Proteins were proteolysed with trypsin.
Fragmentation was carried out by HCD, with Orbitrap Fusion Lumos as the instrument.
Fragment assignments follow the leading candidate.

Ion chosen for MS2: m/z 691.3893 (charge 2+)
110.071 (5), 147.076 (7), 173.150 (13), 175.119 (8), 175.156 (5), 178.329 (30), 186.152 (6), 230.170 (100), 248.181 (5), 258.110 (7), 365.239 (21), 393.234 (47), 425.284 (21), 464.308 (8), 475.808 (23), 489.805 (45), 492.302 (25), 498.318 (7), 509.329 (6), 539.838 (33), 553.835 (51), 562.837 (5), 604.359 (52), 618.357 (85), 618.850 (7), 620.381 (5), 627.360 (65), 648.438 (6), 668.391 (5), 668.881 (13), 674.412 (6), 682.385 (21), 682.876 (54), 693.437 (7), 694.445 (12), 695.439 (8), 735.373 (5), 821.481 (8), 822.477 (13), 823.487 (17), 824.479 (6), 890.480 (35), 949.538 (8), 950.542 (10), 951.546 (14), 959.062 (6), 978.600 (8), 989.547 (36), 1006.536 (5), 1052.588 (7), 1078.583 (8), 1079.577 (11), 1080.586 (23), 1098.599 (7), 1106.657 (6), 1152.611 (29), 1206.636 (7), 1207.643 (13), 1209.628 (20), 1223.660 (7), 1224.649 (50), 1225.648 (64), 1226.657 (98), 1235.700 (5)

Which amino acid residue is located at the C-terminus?
Q, glutamine.

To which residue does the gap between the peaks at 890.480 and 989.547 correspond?
The gap comes to 99.067. The residue that fits is valine (V), residue mass 99.068.

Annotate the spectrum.
mz,ion
147.076,y1
230.170,whole tag
258.110,y2-18
365.239,a1
393.234,b1
464.308,a2
489.805,b4(2+)
492.302,b2
553.835,b5(2+)
618.357,b6(2+)
682.385,p-18(2+)
682.876,p-17(2+)
890.480,y5
978.600,b4
989.547,y6
1106.657,b5
1235.700,b6

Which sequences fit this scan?
1) [TMT6plex]-YVK[TMT6plex]EQEQ - 90%

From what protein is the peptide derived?
MICOS complex subunit MIC10 (MICOS10, Q5TGZ0), residues 72 to 78.

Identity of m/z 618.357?
m/z 618.357 is identified as b6(2+), representing the first 6 residues (YVKEQE), charge 2+.

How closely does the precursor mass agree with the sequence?
The calculated m/z equals 691.3900; accordingly, the error equals -1.0 ppm.